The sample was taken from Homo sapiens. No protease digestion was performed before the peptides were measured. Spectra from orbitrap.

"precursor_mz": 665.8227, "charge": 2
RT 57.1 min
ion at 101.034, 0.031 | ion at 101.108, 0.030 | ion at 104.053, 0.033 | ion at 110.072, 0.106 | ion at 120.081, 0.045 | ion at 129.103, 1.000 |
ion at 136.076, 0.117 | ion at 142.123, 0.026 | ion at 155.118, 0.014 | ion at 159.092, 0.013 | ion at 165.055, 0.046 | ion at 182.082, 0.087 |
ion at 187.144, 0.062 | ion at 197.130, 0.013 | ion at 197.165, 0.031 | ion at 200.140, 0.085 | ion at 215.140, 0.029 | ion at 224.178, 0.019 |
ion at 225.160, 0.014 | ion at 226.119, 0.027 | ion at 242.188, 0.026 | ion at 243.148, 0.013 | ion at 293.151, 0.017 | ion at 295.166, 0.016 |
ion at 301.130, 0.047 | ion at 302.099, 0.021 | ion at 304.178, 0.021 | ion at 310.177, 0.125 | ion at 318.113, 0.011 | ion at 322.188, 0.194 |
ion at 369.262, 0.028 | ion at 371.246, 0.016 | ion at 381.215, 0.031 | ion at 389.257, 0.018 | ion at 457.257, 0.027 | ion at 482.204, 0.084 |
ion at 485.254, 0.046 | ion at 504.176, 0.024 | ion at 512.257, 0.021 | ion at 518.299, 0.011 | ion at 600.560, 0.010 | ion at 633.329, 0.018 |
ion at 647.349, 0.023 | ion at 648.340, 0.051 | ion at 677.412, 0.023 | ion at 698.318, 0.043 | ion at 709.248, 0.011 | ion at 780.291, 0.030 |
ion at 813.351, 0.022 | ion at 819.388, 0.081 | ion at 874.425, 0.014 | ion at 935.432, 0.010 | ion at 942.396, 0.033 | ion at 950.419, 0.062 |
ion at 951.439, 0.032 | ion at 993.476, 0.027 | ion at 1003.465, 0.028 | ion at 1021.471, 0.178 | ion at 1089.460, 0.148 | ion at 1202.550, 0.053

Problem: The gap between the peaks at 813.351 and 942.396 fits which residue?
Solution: Gap of 129.045 observed, consistent with residue mass 129.043 for glutamate (E).

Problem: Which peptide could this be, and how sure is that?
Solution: {"KLFEDGEMAKY": "almost certain"}

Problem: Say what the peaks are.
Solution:
- 101.108: a1
- 104.053: immonium M
- 120.081: immonium F
- 136.076: immonium Y
- 182.082: y1
- 224.178: b2-H2O
- 225.160: b2-NH3
- 242.188: b2
- 293.151: y2-NH3
- 302.099: internal-EDG
- 310.177: y2
- 318.113: internal-GEM
- 371.246: b3-H2O
- 381.215: y3
- 389.257: b3
- 512.257: y4
- 518.299: b4
- 633.329: b5
- 698.318: y6
- 813.351: y7
- 819.388: b7
- 942.396: y8
- 993.476: a9
- 1003.465: b9-H2O
- 1021.471: b9
- 1089.460: y9
- 1202.550: y10

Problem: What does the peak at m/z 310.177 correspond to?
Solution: The m/z 310.177 peak is y2, meaning the last 2 residues (KY), charge 1+.

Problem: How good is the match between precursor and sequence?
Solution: The m/z should be 665.8210 in theory, so the error is +2.5 ppm.